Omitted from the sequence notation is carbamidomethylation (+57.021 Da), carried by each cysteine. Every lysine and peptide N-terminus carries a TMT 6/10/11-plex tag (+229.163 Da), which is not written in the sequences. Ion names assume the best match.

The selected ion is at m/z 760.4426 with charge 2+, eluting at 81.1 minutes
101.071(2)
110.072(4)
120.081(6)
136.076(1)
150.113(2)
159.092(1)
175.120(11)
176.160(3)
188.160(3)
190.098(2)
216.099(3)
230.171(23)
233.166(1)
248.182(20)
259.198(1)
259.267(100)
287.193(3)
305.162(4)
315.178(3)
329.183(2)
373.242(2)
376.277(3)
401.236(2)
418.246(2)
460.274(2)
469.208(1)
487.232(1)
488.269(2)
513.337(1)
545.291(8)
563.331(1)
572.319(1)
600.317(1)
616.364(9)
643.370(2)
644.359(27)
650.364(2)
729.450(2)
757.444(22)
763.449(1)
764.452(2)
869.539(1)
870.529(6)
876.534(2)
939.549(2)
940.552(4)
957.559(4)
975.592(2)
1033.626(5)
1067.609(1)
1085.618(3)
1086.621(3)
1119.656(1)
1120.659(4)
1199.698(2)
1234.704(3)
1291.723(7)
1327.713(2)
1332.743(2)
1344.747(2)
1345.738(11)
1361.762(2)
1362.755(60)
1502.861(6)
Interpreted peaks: 175.120 y1, 563.331 y4, 650.364 y5, 763.449 y6, 876.534 y7, 1119.656 y10, 287.193 b1, 401.236 b2, 488.269 b3, 545.291 b4, 644.359 b5, 757.444 b6, 870.529 b7, 957.559 b8, 1085.618 b9, 305.162 y2-NH3, 418.246 y3-NH3, 939.549 b8-H2O, 1067.609 b9-H2O, 259.198 a1, 373.242 a2, 460.274 a3, 616.364 a5, 729.450 a6, 329.183 int(LSQ), 101.071 Imm-Q, 120.081 Imm-F, 230.171 intact tag, 1086.621 b9 isotope
Interpretation: GNSGVILSQLFR
Probability: 0.99
Mods: only the fixed ones
Theoretical neutral mass: 1518.8721 Da
Precursor mass error: -1.0 ppm
Backbone bonds with an ion: 10 of 11
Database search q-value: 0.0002
Protein: Protein YloV (yloV, O34751)

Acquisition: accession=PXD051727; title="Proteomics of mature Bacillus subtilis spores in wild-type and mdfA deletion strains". The material is from Bacillus subtilis PY79. Sample conditions: strain: PY79; material: mature spores; extract: high pH reversed-phase peptide fraction; fraction: 8. The proteins underwent trypsin digestion. Which instrument? Orbitrap Fusion.